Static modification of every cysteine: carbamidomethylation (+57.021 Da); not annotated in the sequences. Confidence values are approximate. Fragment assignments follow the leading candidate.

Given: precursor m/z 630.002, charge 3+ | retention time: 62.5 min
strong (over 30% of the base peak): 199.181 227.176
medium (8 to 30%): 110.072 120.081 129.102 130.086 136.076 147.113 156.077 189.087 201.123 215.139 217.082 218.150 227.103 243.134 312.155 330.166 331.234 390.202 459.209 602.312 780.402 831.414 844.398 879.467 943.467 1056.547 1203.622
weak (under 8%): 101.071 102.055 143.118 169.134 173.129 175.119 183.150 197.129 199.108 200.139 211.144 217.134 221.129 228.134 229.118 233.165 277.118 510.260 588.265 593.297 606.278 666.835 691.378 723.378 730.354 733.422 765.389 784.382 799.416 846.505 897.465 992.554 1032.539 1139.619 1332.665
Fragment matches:
  102.055 imm E
  110.072 imm H
  120.081 imm F
  129.102 y(1)-H2O
  130.086 y(1)-NH3
  147.113 y(1)
  189.087 SE-CO internal
  199.181 a(2)
  200.139 y(2)-H2O
  201.123 y(2)-NH3
  215.139 EI-CO internal
  217.082 SE internal
  218.150 y(2)
  227.176 b(2)
  229.118 DL internal
  243.134 EI internal
  277.118 EF internal
  312.155 LSE-H2O internal
  330.166 LSE internal
  331.234 y(3)
  390.202 IEF internal
  459.209 SEIE internal
  593.297 y(5)
  602.312 y(10)^2
  666.835 y(11)^2
  691.378 y(12)-CH4SO^2
  723.378 y(12)^2
  730.354 y(6)
  780.402 y(7)-CH4SO
  799.416 y(14)-CH4SO^2
  831.414 y(14)^2
  844.398 y(7)
  879.467 y(8)-CH4SO
  943.467 y(8)
  992.554 y(9)-CH4SO
  1056.547 y(9)
  1139.619 y(10)-CH4SO
  1203.622 y(10)
  1332.665 y(11)
Top candidate: LLSEIEFLVNHM(ox)DLAK (99%)
Mods: oxidation on M12; Matched intensity: 77%; Backbone bonds with an ion: 12 of 15; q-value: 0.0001; Source protein: Exocyst complex component 1 (Exoc1, Q8R3S6); Species: Mus musculus; Order taken from the database: S3-E4, M12-D13

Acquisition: Species sampled: Mus musculus. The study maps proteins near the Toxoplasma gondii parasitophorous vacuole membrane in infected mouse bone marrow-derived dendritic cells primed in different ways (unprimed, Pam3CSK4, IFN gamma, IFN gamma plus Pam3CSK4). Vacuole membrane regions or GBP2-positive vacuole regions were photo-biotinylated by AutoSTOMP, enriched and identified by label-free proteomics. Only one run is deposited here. The sample: strain: T. gondii ME49 expressing GFP and luciferase; material: bone marrow-derived dendritic cells; treatment: Toxoplasma gondii infection; time: 2 h post-infection. Digestion protease: trypsin. Instrument = Q Exactive HF; fragmentation = HCD.